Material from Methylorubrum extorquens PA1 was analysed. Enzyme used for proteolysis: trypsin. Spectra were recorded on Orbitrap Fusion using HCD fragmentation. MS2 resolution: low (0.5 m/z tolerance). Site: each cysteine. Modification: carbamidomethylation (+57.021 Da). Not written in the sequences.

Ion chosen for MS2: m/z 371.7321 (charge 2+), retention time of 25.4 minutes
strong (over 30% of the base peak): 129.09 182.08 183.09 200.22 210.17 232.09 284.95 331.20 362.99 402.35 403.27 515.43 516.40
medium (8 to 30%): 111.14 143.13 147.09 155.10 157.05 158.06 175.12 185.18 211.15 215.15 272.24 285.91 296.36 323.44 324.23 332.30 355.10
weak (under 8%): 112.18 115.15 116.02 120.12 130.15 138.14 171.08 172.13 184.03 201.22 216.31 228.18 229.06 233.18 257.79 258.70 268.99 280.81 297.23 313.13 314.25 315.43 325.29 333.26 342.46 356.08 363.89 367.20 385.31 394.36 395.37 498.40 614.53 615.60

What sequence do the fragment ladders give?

The precursor is at m/z 371.7321, its charge is 2+, and its neutral mass is 741.450 Da.

The y series is read from the C-terminus and starts from water plus a proton (19.018):
y1 175.12: +156.10 = R
y2 232.09: +56.97 = G
y3 331.20: +99.11 = V
y4 402.35: +71.15 = A
y5 515.43: +113.08 = L/I
y6 614.53: +99.10 = V
How far from the last y ion to MH+? 127.93 = K/Q

The match is the peptide QVIAVGR. Its calculated mass is 741.450 Da. The steps do not tell L from I or K from Q, so the letters chosen there are not shown by the ladders.

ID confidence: 99%
Peak identities: y1-18 = 157.05 | y1-17 = 158.06 | y1 = 175.12 | a2 = 200.22 | b2-18 = 210.17 | y2-17 = 215.15 | b2 = 228.18 | y2 = 232.09 | y3-17 = 314.25 | b3-17 = 324.23 | y3 = 331.20 | parent-18(2+) = 362.99 | y4-17 = 385.31 | b4-18 = 394.36 | y4 = 402.35 | y4 M+1 = 403.27 | y5-17 = 498.40 | y5 = 515.43 | y6 = 614.53